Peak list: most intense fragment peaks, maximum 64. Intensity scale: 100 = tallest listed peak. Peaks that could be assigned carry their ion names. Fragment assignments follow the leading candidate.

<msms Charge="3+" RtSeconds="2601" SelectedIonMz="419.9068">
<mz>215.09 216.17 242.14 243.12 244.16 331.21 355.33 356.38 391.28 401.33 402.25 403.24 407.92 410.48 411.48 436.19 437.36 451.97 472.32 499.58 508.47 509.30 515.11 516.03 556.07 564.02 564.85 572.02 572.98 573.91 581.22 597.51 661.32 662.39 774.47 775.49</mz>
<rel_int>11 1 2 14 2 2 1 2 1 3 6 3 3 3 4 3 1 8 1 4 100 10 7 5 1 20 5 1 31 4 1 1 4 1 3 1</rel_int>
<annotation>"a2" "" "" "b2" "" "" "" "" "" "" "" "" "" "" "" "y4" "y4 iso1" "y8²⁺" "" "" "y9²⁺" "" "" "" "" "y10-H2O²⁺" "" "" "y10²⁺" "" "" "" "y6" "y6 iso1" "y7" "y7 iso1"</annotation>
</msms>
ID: IEIKLPQSSDK - 99%
Precursor mass error: +0.8 ppm
Bonds covered: 6 of 10
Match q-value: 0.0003
Residues the ladder does not order: P6-Q7, S8-K11

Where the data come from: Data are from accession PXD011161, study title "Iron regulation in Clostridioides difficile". Origin (species): Clostridioides difficile 050-P50-2011. The study examines how Clostridioides difficile adapts to iron limitation and what role the ferric uptake regulator Fur plays, using transcriptomics, proteomics and metabolomics. Wild type and a fur mutant were grown in minimal medium with low (0.2 µM) or high (15 µM) iron and harvested in exponential phase. Sample details: material: cells (cytoplasmic proteome); genotype: wild type; treatment: low iron; dose: 0.2 µM iron; time: exponential growth phase; medium: Clostridium difficile minimal medium (CDMM). Enzyme used for proteolysis: trypsin. Instrument and fragmentation method: LTQ Orbitrap Elite, CID. Expect fragment mass errors of up to 0.5 m/z.